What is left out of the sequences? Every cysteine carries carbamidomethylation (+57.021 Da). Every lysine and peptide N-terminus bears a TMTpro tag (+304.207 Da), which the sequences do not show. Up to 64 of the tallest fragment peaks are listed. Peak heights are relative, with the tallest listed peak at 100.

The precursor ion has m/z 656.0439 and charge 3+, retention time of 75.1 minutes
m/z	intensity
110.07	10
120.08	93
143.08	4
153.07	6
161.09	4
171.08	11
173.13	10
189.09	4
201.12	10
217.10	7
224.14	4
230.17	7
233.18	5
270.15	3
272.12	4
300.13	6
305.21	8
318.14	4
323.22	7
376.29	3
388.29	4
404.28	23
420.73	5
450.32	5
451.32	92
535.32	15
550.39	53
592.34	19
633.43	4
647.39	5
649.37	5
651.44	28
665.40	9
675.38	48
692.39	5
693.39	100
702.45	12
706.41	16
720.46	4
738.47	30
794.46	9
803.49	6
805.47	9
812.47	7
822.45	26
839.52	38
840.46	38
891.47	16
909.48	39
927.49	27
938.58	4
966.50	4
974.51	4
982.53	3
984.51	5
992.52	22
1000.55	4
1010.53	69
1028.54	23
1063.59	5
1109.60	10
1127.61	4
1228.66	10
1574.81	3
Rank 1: VMGTFSTVTSTVK
Certainty: high
Could also be: none
Chemical formula: C75[13C]14H150N16[15N]4O26S | Precursor mass error: -0.2 ppm | Intensity explained: 81% | Backbone bonds with an ion: 12 of 12 | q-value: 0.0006 | Source protein: Signal recognition particle receptor subunit alpha (Srpra, Q3KRC3) | Residues: 372-384 | Species: Rattus norvegicus | Residues the ladder does not order: none
Peak assignments:
693.39 b4
120.08 imm(F)
451.32 y1
1010.53 b7-H2O
550.39 y2
675.38 b4-H2O
909.48 b6-H2O
840.46 b5
839.52 y5
738.47 y4
651.44 y3
927.49 b6
822.45 b5-H2O
404.28 b1
1028.54 b7
592.34 b3
535.32 b2
171.08 int(ST-H2O)
1228.66 b9
1109.60 b8-H2O
201.12 int(TV)
173.13 int(TV-CO)
665.40 a4
305.21 tag ion
812.47 a5
1000.55 a7
1127.61 b8
161.09 int(ST-CO)
720.46 y4-H2O
189.09 int(ST)
633.43 y3-H2O
938.58 y6
376.29 a1

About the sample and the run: Organism(s): Rattus norvegicus. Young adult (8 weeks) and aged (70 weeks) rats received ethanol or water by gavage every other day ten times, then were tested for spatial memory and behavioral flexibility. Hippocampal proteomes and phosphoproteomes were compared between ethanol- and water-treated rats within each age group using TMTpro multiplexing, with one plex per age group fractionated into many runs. Sample details: material: hippocampus; time: aged (70 weeks old at start); tmt mix: ethanol gavage and water gavage rats; fraction: 19. The sample was digested using trypsin. Instrument for these spectra: Q Exactive HF.